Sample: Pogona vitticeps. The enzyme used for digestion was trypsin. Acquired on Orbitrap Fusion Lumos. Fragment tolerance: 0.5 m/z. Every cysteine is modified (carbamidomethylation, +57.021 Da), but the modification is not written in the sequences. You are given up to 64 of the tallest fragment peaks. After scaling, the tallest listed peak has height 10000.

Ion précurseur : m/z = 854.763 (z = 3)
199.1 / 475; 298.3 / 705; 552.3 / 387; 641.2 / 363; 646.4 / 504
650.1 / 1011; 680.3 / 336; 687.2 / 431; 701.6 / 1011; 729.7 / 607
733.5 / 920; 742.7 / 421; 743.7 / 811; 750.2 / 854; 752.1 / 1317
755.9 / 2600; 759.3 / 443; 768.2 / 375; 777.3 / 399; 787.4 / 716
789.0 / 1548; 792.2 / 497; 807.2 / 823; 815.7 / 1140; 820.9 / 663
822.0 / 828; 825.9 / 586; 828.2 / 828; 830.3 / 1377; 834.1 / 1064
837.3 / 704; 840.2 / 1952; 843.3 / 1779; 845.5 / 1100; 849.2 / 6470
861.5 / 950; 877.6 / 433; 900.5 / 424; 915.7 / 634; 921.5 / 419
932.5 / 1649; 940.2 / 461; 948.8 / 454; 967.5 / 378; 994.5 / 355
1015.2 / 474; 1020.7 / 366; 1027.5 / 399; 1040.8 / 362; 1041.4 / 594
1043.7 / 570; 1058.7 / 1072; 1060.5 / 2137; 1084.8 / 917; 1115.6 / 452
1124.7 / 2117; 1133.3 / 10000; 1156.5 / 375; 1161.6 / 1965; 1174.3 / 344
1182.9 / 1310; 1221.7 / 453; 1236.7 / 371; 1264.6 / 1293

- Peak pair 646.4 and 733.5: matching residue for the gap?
  Taking the difference yields 87.1, in agreement with serine (S), residue mass 87.0.

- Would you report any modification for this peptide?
  No modification to report.

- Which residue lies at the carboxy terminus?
  R, that is, arginine.

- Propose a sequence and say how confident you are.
  TPVPSPVRSASGQHTQAQSAQSGQR (confidence 99%)

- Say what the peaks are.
  199.1 b2, 298.3 b3, 646.4 y6, 650.1 y12^2+, 701.6 b14^2+, 733.5 y7, 752.1 b15^2+, 755.9 y22^3+, 789.0 y23^3+, 807.2 b16-H2O^2+, 849.2 p-H2O^3+, 861.5 y8, 915.7 b18^2+, 921.5 b9, 932.5 y9, 994.5 b20^2+, 1058.7 b21^2+, 1060.5 y10, 1084.8 y21^2+, 1133.3 y22^2+, 1161.6 y11, 1182.9 y23^2+, 1264.6 b13